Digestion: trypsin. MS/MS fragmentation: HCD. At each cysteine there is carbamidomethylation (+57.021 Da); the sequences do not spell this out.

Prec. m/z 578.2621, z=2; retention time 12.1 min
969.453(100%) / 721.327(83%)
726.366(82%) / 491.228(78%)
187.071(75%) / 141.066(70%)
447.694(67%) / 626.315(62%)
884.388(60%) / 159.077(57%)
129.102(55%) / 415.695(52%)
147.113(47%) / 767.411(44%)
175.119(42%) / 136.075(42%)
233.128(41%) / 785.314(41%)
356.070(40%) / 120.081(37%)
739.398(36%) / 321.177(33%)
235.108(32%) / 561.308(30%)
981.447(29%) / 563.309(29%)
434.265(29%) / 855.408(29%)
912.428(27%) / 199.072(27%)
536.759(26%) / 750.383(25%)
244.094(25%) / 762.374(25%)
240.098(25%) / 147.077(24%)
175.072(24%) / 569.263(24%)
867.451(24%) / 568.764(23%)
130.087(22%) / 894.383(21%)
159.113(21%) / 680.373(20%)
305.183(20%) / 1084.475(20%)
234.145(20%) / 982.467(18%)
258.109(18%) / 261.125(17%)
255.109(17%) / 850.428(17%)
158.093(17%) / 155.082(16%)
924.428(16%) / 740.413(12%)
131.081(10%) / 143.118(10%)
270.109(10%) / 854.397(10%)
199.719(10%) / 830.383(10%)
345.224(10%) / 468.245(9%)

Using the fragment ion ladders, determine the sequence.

The precursor has m/z 578.2621 and charge 2+, which gives a neutral mass of 1154.510 Da.

y series, read from the C-terminus, beginning at water plus a proton (19.018):
y1 147.113: +128.095 = K
y2 234.145: +87.032 = S
y3 321.177: +87.032 = S
y4 434.265: +113.088 = L/I
y5 563.309: +129.044 = E
y6 726.366: +163.057 = Y
y7 855.408: +129.042 = E
y8 912.428: +57.020 = G
y9 969.453: +57.025 = G
y10 1084.475: +115.022 = D
Gap between the last y ion and the whole peptide (MH+): 71.04 = A

b ions read from the N-terminal end; the starting point is a proton (1.007):
b? 187.071: +186.064 = possibly W, or A + D, or E + G (order not shown)
b? 244.094: +57.023 = G

Result: ADGGEYELSSK, 1154.509 Da (calculated). The mass differences alone cannot distinguish L from I.

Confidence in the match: high, 99%
Annotated peaks: y1-H2O at 129.102; y1-NH3 at 130.087; Imm-Y at 136.075; y1 at 147.113; a2 at 159.077; b2 at 187.071; y2 at 234.145; b3 at 244.094; y3 at 321.177; y4 at 434.265; y5 at 563.309; parent-H2O^2+ at 569.263; y6 at 726.366; y7 at 855.408; y8 at 912.428; y9 at 969.453; y10 at 1084.475